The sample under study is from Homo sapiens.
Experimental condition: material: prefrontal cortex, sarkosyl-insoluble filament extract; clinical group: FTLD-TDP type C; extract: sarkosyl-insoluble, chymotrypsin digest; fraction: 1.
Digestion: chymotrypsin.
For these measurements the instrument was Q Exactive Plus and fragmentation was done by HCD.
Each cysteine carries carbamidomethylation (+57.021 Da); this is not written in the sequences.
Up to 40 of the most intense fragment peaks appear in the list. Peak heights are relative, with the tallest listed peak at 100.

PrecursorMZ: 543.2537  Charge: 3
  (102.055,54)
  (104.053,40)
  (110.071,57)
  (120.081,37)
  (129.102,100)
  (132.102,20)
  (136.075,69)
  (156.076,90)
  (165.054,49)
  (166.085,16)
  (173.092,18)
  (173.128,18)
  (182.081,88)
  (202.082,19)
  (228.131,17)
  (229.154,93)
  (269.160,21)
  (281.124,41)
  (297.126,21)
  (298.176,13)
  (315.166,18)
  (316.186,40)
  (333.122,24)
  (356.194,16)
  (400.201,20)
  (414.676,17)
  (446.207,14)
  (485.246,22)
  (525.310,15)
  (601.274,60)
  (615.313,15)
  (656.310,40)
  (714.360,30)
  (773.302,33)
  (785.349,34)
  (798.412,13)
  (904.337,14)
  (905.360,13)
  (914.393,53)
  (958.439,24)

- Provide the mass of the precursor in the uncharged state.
  The expression (m/z − 1.00728) × 3 evaluates to 1626.739 Da.

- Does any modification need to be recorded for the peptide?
  No.

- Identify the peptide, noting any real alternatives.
  ARAGEGNEEISNMIH, 99%

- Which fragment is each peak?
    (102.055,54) imm E
  (104.053,40) imm M
  (110.071,57) imm H
  (120.081,37) n/a
  (129.102,100) n/a
  (132.102,20) n/a
  (136.075,69) n/a
  (156.076,90) y1
  (165.054,49) n/a
  (166.085,16) n/a
  (173.092,18) n/a
  (173.128,18) n/a
  (182.081,88) n/a
  (202.082,19) n/a
  (228.131,17) n/a
  (229.154,93) n/a
  (269.160,21) y2
  (281.124,41) n/a
  (297.126,21) n/a
  (298.176,13) n/a
  (315.166,18) internal ISN
  (316.186,40) n/a
  (333.122,24) internal SNM
  (356.194,16) n/a
  (400.201,20) y3
  (414.676,17) n/a
  (446.207,14) internal ISNM
  (485.246,22) b5
  (525.310,15) n/a
  (601.274,60) y5
  (615.313,15) n/a
  (656.310,40) b7
  (714.360,30) y6
  (773.302,33) n/a
  (785.349,34) b8
  (798.412,13) n/a
  (904.337,14) n/a
  (905.360,13) n/a
  (914.393,53) b9
  (958.439,24) n/a

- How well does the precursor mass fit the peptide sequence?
  Error in ppm: -1.7 (calculated m/z 543.2546).

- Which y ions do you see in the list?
  y1, y2, y3, y5 and y6.

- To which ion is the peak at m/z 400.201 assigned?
  At m/z 400.201: y3, corresponding to the last 3 residues (MIH), charge 1+.

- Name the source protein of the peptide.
  Kinesin-like protein KIF21A (KIF21A, Q7Z4S6), residues 466 to 480.